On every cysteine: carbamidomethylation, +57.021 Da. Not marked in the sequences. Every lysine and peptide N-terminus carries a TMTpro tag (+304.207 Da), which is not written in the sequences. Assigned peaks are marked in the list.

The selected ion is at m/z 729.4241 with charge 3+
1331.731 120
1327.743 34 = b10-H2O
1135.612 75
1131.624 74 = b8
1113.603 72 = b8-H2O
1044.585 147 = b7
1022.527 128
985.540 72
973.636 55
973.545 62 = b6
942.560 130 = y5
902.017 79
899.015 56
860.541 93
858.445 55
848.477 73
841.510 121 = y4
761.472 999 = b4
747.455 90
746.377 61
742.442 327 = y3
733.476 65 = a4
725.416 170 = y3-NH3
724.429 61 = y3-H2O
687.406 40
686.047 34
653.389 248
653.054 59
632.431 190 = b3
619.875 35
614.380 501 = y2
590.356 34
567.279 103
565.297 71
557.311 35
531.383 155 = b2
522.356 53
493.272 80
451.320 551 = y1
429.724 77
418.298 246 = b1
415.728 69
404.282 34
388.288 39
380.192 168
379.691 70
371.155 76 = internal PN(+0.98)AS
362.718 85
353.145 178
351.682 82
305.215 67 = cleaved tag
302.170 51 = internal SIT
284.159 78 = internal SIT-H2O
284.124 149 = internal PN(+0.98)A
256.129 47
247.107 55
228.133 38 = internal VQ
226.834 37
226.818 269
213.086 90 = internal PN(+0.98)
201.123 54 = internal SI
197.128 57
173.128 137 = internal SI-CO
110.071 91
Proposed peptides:
  ILTEPN(+0.98)ASITVQYK (firm)
Elemental formula: C87[13C]14H166N18[15N]4O30; Precursor error: +0.6 ppm; Matched intensity: 60%; Bond coverage: 12 of 13; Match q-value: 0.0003; Observed mass: 2185.250 Da; Residues the ladder does not order: P5-N6

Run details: Peptides were produced with trypsin as the protease. MS used: Orbitrap Fusion Lumos.